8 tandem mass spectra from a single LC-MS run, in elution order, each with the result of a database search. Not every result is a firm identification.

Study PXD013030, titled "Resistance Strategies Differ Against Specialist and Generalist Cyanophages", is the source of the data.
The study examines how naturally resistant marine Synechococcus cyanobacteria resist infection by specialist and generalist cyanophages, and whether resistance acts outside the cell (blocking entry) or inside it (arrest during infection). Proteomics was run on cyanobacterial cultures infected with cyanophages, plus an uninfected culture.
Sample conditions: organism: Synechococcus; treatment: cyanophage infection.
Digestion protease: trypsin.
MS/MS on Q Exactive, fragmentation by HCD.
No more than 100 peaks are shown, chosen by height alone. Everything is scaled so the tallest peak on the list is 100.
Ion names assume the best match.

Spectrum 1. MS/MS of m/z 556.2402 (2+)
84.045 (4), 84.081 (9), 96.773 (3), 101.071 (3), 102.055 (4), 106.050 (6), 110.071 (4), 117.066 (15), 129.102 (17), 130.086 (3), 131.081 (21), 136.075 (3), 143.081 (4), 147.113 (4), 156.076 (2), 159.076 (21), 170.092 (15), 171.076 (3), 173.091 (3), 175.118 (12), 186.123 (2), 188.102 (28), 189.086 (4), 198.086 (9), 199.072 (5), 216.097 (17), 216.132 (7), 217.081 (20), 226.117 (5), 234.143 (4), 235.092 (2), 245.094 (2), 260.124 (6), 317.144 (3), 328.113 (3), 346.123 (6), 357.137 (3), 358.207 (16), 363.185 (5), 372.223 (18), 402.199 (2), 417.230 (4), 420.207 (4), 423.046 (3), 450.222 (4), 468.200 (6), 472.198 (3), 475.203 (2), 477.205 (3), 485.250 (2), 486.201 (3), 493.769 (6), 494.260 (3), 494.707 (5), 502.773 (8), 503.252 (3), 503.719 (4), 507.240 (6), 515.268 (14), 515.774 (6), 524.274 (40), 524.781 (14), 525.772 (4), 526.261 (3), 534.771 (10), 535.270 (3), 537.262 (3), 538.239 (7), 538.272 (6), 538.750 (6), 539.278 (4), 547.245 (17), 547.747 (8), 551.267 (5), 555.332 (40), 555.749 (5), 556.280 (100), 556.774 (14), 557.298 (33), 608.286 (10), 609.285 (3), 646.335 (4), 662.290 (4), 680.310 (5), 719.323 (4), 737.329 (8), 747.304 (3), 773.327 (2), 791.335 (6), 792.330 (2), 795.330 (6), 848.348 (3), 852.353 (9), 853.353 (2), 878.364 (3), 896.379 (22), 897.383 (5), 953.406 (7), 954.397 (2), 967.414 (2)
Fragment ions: y1 +S = 106.050 | y2 +E = 235.092 | y3 +K(cam) = 420.207 | y4 +S = 507.240 | y5 +T = 608.286 | y6 +E = 737.329 | y7 +D = 852.353 | y8 +T = 953.406 | y8^2 = 477.205 | b2 +SA = 159.076 | b3 +T = 260.124 | b9^2 = 503.719 | y2-H2O = 217.081 | y3-H2O = 402.199 | y6-H2O = 719.323 | y8-H2O^2 = 468.200 | b4-H2O = 357.137 | a2 = 131.081 | int(TDE-H2O) = 328.113 | int(TDE) = 346.123 | imm. E-H2O = 84.045 | imm. E = 102.055 | y5 M+1 = 609.285 | y7 M+1 = 853.353
Potential peptides:
#1 SATDETSK(cam)ES (moderate)

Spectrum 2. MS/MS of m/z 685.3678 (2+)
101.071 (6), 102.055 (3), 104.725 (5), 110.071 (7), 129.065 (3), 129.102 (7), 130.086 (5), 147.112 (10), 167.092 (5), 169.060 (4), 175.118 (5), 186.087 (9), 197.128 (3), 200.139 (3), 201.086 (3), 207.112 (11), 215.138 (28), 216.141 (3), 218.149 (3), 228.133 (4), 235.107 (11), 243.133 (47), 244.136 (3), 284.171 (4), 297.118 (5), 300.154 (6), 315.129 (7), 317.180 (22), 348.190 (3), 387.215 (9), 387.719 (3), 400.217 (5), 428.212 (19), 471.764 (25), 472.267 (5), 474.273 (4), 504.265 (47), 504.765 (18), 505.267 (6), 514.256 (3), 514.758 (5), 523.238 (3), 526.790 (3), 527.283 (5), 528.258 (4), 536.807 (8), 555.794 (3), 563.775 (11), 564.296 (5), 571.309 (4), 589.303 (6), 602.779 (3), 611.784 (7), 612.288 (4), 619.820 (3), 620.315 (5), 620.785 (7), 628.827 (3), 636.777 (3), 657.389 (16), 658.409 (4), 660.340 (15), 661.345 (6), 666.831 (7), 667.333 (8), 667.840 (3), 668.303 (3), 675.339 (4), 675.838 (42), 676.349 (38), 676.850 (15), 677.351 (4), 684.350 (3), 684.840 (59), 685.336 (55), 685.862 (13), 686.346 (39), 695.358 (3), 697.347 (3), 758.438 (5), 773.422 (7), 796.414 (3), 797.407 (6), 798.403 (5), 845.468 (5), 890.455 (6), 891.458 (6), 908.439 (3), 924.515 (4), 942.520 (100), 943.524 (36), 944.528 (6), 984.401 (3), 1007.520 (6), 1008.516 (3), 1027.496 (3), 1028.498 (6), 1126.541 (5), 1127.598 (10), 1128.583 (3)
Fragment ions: y1 +K = 147.112 | y5 = 657.389 | y6 +T = 758.438 | y7 +S = 845.468 | y8 +P = 942.520 | y8^2 = 471.764 | y10 +GQ = 1127.598 | y11^2 +E = 628.827 | b2 +LE = 243.133 | b3 +G = 300.154 | b4 +Q = 428.212 | y1-H2O = 129.102 | y1-NH3 = 130.086 | y8-H2O = 924.515 | y9-H2O^2 = 526.790 | y9-NH3^2 = 527.283 | y10-NH3^2 = 555.794 | y11-H2O^2 = 619.820 | y11-NH3^2 = 620.315 | a2 = 215.138 | a4 = 400.217 | int(EGQ-H2O) = 297.118 | int(EGQ) = 315.129 | int(PSTPEK(cam)) = 697.347 | imm. Q = 101.071 | imm. E = 102.055 | a2 M+1 = 216.141 | b2 M+1 = 244.136 | y8^2 M+1 = 472.267 | y8 M+1 = 943.524 | y8 M+2 = 944.528
Potential peptides:
#1 LEGQPSTPEK(cam)VK (weak)
#2 LEGQPSTPE(cam)KVK (very weak)

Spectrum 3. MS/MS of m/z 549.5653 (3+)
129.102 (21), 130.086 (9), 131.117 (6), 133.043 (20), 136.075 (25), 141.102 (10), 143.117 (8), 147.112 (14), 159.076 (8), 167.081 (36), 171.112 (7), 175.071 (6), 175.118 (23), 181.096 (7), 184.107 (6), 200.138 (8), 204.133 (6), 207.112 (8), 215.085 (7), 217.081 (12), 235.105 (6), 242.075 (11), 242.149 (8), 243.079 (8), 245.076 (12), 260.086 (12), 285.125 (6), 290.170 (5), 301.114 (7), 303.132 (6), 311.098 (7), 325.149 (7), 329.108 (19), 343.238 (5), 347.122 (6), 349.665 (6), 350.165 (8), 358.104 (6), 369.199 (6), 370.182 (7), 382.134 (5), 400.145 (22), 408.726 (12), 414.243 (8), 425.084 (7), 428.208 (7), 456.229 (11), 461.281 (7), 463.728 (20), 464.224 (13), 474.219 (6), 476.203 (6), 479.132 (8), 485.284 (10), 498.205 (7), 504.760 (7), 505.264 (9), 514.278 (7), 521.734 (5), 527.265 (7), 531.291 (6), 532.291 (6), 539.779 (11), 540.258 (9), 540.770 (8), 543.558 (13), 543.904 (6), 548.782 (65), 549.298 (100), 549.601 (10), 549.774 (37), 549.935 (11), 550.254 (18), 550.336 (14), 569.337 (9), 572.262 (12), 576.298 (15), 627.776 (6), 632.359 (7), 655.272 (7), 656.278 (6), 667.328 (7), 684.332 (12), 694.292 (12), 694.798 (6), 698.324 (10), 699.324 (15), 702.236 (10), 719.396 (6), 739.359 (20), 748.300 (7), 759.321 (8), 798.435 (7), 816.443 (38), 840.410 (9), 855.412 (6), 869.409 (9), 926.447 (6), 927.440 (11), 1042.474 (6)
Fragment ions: y1 +K = 147.112 | y4 +DK(cam)E = 576.298 | y5 +Y = 739.359 | y5^2 = 370.182 | y6 +T = 840.410 | y7 +S = 927.440 | y8 +D = 1042.474 | y8^2 = 521.734 | y9^2 +T = 572.262 | y11^2 +DE = 694.292 | y1-H2O = 129.102 | y1-NH3 = 130.086 | y10-H2O^2 = 627.776 | b3-NH3 = 358.104 | b6-H2O = 702.236 | prec-H2O^3 = 543.558 | imm. Y = 136.075 | y11^2 M+1 = 694.798
Potential peptides:
#1 QMDETDSTYDK(cam)EK (weak)
#2 QMDETDSTYDKE(cam)K (very weak)
#3 QMDETDSTYD(cam)KEK (very weak)

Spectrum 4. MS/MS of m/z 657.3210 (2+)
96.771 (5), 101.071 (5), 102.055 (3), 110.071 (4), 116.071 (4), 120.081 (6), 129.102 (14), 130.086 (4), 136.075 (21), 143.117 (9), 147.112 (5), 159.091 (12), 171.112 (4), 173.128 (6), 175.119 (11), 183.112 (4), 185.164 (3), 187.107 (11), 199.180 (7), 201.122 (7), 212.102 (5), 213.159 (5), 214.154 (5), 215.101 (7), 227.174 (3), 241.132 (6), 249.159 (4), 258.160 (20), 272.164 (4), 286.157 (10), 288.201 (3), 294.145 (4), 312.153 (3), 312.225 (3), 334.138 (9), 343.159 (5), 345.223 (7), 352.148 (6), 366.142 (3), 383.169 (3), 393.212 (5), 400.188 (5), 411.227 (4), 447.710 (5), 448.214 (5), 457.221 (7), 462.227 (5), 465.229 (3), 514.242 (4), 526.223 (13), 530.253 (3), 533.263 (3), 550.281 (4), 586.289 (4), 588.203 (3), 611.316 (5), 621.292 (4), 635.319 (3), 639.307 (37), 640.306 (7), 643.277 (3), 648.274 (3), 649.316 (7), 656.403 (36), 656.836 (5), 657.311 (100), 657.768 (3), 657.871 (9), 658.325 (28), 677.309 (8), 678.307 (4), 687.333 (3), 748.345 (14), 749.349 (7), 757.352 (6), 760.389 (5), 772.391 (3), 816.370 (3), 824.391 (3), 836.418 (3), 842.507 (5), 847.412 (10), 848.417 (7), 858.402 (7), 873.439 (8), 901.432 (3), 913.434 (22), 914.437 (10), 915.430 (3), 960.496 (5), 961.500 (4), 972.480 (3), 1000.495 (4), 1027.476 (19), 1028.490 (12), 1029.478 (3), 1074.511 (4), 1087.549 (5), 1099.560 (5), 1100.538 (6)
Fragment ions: y1 +K = 147.112 | y7 = 677.309 | y8 +A = 748.345 | y9 +V = 847.412 | y10 +L = 960.496 | b3 +TSY = 352.148 | b4 +L = 465.229 | y1-H2O = 129.102 | y1-NH3 = 130.086 | b3-H2O = 334.138 | imm. E = 102.055 | imm. Y = 136.075 | y7 M+1 = 678.307 | y8 M+1 = 749.349 | y9 M+1 = 848.417 | y10 M+1 = 961.500
Potential peptides:
#1 TSYLVAGEEAGSK at M+2 (moderate)

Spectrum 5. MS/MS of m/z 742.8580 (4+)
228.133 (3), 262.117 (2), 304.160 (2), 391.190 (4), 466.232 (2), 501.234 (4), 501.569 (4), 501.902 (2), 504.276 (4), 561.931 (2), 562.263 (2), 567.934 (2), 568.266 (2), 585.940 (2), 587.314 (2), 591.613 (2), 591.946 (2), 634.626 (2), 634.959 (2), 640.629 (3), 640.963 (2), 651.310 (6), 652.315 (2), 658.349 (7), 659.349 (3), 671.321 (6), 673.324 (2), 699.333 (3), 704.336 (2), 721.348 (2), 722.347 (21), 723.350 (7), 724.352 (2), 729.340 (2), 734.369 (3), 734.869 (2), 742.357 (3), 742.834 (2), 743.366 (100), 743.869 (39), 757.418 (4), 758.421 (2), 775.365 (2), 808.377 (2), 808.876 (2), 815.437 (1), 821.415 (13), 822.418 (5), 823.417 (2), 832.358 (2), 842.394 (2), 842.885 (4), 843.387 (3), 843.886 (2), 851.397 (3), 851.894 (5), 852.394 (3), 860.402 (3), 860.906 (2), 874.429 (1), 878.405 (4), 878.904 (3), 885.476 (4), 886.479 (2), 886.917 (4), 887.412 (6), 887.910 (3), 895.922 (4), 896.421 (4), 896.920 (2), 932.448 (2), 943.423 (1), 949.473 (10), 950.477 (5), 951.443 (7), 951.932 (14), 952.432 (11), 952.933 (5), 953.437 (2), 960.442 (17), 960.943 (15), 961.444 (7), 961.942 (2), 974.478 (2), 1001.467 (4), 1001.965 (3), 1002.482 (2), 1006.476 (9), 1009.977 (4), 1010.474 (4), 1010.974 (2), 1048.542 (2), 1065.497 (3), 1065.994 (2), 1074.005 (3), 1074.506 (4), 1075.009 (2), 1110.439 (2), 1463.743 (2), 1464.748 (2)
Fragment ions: y2 +ER = 304.160 | y3 +S = 391.190 | y4 +L = 504.276 | y5 +M(ox) = 651.310 | y6 +A = 722.347 | y9 +VQV = 1048.542 | b7 = 821.415 | b8 +Q = 949.473 | b16^2 = 860.402 | b17^2 +A = 895.922 | b18^2 +E = 960.442 | b18^3 = 640.629 | b19^2 +V = 1009.977 | b20^2 +Q = 1074.005 | y5-CH4SO = 587.314 | y6-CH4SO = 658.349 | y6-H2O = 704.336 | y7-CH4SO = 757.418 | y8-CH4SO = 885.476 | b8-NH3 = 932.448 | b13-NH3^2 = 729.340 | b15-NH3^2 = 808.377 | b16-H2O^2 = 851.397 | b16-NH3^2 = 851.894 | b17-H2O^2 = 886.917 | b17-NH3^2 = 887.412 | b18-H2O^2 = 951.443 | b18-NH3^2 = 951.932 | b19-NH3^2 = 1001.467 | b20-NH3^2 = 1065.497 | int(IN) = 228.133 | b18^3 M+1 = 640.963 | y5 M+1 = 652.315 | y6-CH4SO M+1 = 659.349 | y6 M+1 = 723.350 | y6 M+2 = 724.352 | y7-CH4SO M+1 = 758.421 | b15-NH3^2 M+1 = 808.876 | b7 M+1 = 822.418 | b7 M+2 = 823.417 | b16-NH3^2 M+1 = 852.394 | b16^2 M+1 = 860.906 | y8-CH4SO M+1 = 886.479 | b17-NH3^2 M+1 = 887.910 | b17^2 M+1 = 896.421 | b17^2 M+2 = 896.920 | b8 M+1 = 950.477 | b18-NH3^2 M+1 = 952.432 | b18-NH3^2 M+2 = 952.933 | b18-NH3^2 M+3 = 953.437 | b18^2 M+1 = 960.943 | b18^2 M+2 = 961.444 | b18^2 M+3 = 961.942 | b19-NH3^2 M+1 = 1001.965 | b19^2 M+1 = 1010.474 | b19^2 M+2 = 1010.974 | b20-NH3^2 M+1 = 1065.994 | b20^2 M+1 = 1074.506 | b20^2 M+2 = 1075.009
Potential peptides:
#1 QQLINSHQTHATDTGSAEVQVAM(ox)LSER at M+1 (weak)
#2 QQLINTHQTHGTDTGSAEVQVAM(ox)LSER at M+1 (weak)

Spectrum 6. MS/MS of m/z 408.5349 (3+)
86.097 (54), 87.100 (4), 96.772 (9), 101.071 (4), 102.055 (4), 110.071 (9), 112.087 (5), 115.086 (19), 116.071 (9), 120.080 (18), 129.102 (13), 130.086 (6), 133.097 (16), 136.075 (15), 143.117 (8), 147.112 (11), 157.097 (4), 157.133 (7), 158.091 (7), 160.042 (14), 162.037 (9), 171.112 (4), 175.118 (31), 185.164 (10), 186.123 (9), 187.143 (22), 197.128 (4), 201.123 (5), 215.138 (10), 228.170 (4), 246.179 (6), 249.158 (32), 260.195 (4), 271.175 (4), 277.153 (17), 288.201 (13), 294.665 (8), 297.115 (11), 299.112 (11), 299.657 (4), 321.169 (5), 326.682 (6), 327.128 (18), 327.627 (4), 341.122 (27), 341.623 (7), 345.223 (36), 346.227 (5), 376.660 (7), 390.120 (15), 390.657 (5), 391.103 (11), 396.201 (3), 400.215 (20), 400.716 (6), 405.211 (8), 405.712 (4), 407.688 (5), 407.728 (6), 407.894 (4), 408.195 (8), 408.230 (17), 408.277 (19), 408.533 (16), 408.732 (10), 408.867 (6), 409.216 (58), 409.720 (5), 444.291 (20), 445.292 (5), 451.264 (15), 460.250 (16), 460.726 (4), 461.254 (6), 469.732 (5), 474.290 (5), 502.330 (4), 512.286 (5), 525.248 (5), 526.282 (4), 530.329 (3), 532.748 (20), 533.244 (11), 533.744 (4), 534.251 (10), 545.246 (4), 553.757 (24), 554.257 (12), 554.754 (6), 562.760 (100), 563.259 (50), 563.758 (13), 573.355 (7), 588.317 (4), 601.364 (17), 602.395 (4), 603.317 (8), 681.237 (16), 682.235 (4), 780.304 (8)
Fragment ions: y1 +R = 175.118 | y2 +I = 288.201 | y3 +G = 345.223 | y4 +V = 444.291 | y7^2 +VE(ca)V = 405.211 | y8^2 +E = 469.732 | y10^2 +GE = 562.760 | b2 +VG = 157.097 | b6 = 681.237 | b7 +V = 780.304 | y1-NH3 = 158.091 | y2-NH3 = 271.175 | y8-H2O^2 = 460.726 | y9-H2O^2 = 525.248 | y10-H2O^2 = 553.757 | a2 = 129.102 | prec^3 = 408.533 | imm. L/I = 86.097 | imm. E = 102.055 | imm. R-NH3 = 112.087 | imm. L/I M+1 = 87.100 | y3 M+1 = 346.227 | y7^2 M+1 = 405.712 | prec^3 M+1 = 408.867 | y4 M+1 = 445.292 | y10-H2O^2 M+1 = 554.257 | y10-H2O^2 M+2 = 554.754 | y10^2 M+1 = 563.259 | y10^2 M+2 = 563.758 | b6 M+1 = 682.235
Potential peptides:
#1 VGEEVEVVGIR with a calcium ion in place of two protons (+37.947 Da) (unlocalised) (strong)

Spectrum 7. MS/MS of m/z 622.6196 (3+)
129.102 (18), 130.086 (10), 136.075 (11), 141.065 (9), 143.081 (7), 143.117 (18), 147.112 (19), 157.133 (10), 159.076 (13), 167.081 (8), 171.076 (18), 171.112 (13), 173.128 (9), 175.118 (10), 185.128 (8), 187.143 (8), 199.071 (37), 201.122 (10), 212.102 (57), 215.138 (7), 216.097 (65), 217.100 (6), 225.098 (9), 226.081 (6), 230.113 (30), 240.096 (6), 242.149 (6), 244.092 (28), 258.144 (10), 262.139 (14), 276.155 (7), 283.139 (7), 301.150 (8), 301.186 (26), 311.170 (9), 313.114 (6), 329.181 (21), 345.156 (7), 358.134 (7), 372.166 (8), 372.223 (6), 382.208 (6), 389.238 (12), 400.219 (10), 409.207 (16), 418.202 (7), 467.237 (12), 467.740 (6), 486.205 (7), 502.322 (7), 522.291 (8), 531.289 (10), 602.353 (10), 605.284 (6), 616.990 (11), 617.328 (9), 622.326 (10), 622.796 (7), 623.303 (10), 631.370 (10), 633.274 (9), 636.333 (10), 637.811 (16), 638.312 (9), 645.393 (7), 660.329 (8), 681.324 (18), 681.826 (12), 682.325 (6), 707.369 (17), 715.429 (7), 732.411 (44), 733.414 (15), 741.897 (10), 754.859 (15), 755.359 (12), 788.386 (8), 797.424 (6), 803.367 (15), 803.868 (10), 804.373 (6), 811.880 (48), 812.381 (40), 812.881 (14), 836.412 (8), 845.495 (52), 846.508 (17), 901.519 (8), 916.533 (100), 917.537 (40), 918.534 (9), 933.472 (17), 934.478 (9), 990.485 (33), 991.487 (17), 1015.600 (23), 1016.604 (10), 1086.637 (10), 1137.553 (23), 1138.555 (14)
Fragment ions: y1 +K = 147.112 | y2 +D = 262.139 | y3 +F = 409.207 | y4 +L = 522.291 | y5 +N = 636.333 | y6 +A = 707.369 | y7 +E = 836.412 | y8 +P = 933.472 | y8^2 = 467.237 | y9 +G = 990.485 | y10 +F = 1137.553 | y11^2 +H = 637.811 | y12^2 +S = 681.324 | y13^2 +F = 754.859 | y14^2 +N = 811.880 | b2 +(cam)-GE = 244.092 | b3 +N = 358.134 | y1-H2O = 129.102 | y1-NH3 = 130.086 | y14-NH3^2 = 803.367 | b2-H2O = 226.081 | a2 = 216.097 | int(FSH) = 372.166 | int(NFSH) = 486.205 | a2 M+1 = 217.100 | y8^2 M+1 = 467.740 | y11^2 M+1 = 638.312 | y12^2 M+1 = 681.826 | y12^2 M+2 = 682.325 | y13^2 M+1 = 755.359 | y14-NH3^2 M+1 = 803.868 | y14-NH3^2 M+2 = 804.373 | y14^2 M+1 = 812.381 | y14^2 M+2 = 812.881 | y8 M+1 = 934.478 | y9 M+1 = 991.487 | y10 M+1 = 1138.555
Potential peptides:
#1 (cam)-GENFSHFGPEANLFDK (weak)
#2 GE(cam)NFSHFGPEANLFDK (very weak)

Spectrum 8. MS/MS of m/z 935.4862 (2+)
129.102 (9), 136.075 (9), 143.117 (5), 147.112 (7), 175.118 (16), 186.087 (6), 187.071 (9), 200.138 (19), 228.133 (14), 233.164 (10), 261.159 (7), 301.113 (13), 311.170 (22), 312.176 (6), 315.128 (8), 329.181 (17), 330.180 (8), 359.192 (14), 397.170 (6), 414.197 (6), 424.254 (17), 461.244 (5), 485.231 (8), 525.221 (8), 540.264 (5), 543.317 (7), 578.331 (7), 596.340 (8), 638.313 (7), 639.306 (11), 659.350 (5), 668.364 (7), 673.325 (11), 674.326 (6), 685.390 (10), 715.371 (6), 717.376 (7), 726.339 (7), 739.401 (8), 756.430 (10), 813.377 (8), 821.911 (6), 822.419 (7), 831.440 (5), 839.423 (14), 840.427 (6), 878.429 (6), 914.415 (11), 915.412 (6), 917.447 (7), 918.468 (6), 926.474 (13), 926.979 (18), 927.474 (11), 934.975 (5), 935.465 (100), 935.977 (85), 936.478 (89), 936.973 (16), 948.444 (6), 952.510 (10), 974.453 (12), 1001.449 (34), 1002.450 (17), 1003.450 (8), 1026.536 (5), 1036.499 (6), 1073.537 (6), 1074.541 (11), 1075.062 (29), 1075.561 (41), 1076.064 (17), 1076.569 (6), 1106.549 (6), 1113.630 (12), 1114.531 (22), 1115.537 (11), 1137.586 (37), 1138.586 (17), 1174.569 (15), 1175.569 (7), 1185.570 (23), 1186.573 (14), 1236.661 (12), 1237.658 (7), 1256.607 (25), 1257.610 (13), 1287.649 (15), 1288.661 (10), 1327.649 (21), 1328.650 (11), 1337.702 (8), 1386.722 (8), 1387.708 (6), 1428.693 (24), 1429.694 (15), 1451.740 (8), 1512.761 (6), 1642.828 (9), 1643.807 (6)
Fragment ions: y1 +R = 175.118 | y4 +NNH = 540.264 | y5 +W = 726.339 | y6 +S = 813.377 | y7 +T = 914.415 | y8 +S = 1001.449 | y9 +I = 1114.531 | y10 +A = 1185.570 | y11 +A = 1256.607 | y12 +A = 1327.649 | y13 +T = 1428.693 | y15 +TI = 1642.828 | y15^2 = 821.911 | b2 +(cam)-GI = 228.133 | b3 +T = 329.181 | b5 +IT = 543.317 | b7 +AA = 685.390 | b8 +A = 756.430 | b3-H2O = 311.170 | b4-H2O = 424.254 | b6-H2O = 596.340 | b16-H2O^2 = 839.423 | a2 = 200.138 | prec-H2O^2 = 926.474 | prec-NH3^2 = 926.979 | b3-H2O M+1 = 312.176 | y15^2 M+1 = 822.419 | y7 M+1 = 915.412 | prec-NH3^2 M+1 = 927.474 | y8 M+1 = 1002.450 | y8 M+2 = 1003.450 | y9 M+1 = 1115.537 | y10 M+1 = 1186.573 | y11 M+1 = 1257.610 | y12 M+1 = 1328.650 | y13 M+1 = 1429.694
Potential peptides:
#1 (cam)-GITITAAAISTSWNNHR (very weak)